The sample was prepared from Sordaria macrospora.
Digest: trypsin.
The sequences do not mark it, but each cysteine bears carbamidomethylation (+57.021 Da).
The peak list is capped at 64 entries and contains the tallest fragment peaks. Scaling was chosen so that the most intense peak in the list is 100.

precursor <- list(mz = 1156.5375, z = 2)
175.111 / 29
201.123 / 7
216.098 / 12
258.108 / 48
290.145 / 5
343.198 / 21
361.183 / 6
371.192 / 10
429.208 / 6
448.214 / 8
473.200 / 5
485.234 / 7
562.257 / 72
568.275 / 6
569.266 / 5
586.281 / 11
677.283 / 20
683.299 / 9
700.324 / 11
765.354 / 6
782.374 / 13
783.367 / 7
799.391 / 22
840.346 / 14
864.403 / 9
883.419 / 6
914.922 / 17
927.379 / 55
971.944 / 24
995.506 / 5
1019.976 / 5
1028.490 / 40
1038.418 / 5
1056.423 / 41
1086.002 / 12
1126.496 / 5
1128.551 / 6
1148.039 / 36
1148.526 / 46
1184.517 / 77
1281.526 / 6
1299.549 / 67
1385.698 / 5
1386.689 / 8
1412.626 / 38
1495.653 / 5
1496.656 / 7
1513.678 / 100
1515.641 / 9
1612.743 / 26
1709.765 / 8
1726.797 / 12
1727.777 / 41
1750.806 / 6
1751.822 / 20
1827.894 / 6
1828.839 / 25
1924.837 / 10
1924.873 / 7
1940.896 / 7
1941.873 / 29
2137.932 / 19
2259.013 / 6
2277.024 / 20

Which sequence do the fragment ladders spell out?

Precursor (2+) at m/z 1156.5375: neutral mass 2311.060 Da.

The y ions, taken from the C-terminus, build up from water plus a proton (19.018):
y2 290.145: +271.127 = perhaps D + R (order unknown)
y3 361.183: +71.038 = A
y4 448.214: +87.031 = S
y5 562.257: +114.043 = N
y6 677.283: +115.026 = D
y7 840.346: +163.063 = Y
y8 927.379: +87.033 = S
y9 1056.423: +129.044 = E
y10 1184.517: +128.094 = K
y11 1299.549: +115.032 = D
y12 1412.626: +113.077 = L/I
y13 1513.678: +101.052 = T
y14 1612.743: +99.065 = V
y15 1726.797: +114.054 = N
y17 1941.873: +215.076 = perhaps N + T, or Q + S (order unknown)
Beyond the last y ion, up to the whole peptide (MH+): 370.19 = an open gap

b ions read from the N-terminal end; the starting point is a proton (1.007):
b 258.108: +257.101 = perhaps A + W, or C(+57.02) + P, or E + Q (order unknown)
b 371.192: +113.084 = L/I
b 485.234: +114.042 = N
b 586.281: +101.047 = T
b 700.324: +114.043 = N
b 799.391: +99.067 = V
b 1128.551: +329.160 = an open gap
b 1385.698: +257.147 = perhaps E + K, or R + T (order unknown)
b 1750.806: +365.108 = an open gap
b 2137.932: +387.126 = an open gap
Final b -> MH+ less water: 156.13 = R

The complement of y 290.145 lies 115.00 from b 2137.932: D

What the steps support is [gap 257.101]LNTNVTLDKESYDNSADR; they leave the rest open. L stands for leucine or isoleucine, which have the same mass.

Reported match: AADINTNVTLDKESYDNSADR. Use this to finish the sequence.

AAD weighs 257.101, for the gap of 257.101.
Calculated mass 2311.056 Da; observed 2311.060 Da.

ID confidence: very strong
Fragment ions: y2 (290.145), y3 (361.183), y4 (448.214), y5 (562.257), y6 (677.283), y7 (840.346), y8 (927.379), y9 (1056.423), y10 (1184.517), y11 (1299.549), y12 (1412.626), y13 (1513.678), y14 (1612.743), y15 (1726.797), y17 (1941.873), b3 (258.108), b4 (371.192), b5 (485.234), b6 (586.281), b7 (700.324), b8 (799.391), b11 (1128.551), b13 (1385.698), b16 (1750.806), b20 (2137.932), y9-H2O (1038.418), y11-H2O (1281.526), y13-H2O (1495.653), y13-NH3 (1496.656), y15-NH3 (1709.765), y17-NH3 (1924.837), b6-H2O (568.275), b7-NH3 (683.299), b9-NH3 (883.419), b10-H2O (995.506), a4 (343.198), internal VT (201.123), internal NT (216.098), internal NTNV (429.208), b13 13C (1386.689)